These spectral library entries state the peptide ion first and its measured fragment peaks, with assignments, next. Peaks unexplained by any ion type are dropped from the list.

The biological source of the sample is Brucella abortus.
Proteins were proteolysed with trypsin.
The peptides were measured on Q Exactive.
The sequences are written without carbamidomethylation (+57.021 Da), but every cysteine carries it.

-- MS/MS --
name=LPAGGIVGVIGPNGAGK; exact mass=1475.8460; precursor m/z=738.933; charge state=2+
M/Z,Height,label
129.103,57,y1-H2O
141.103,106,int PA-CO
169.098,133,int PA
204.135,188,y2
226.119,116,int PAG
228.135,772,int GGI
282.181,182,b3
327.203,363,int GGIV
332.193,59,y4
339.203,50,b4
368.232,301,a5
396.225,619,b5
481.316,391,a6
495.293,290,int PAGGIV
509.309,225,b6
543.291,314,y6
583.287,121,y7-NH3
600.311,939,y7
608.379,63,b7
682.388,358,y16^2
713.397,621,y8
764.473,218,b9
812.462,180,y9
869.486,999,y10
877.545,56,b10
968.555,910,y11
1081.635,120,y12
1138.652,149,y13
1195.680,377,y14
1266.720,367,y15
Match confidence: secure, 99%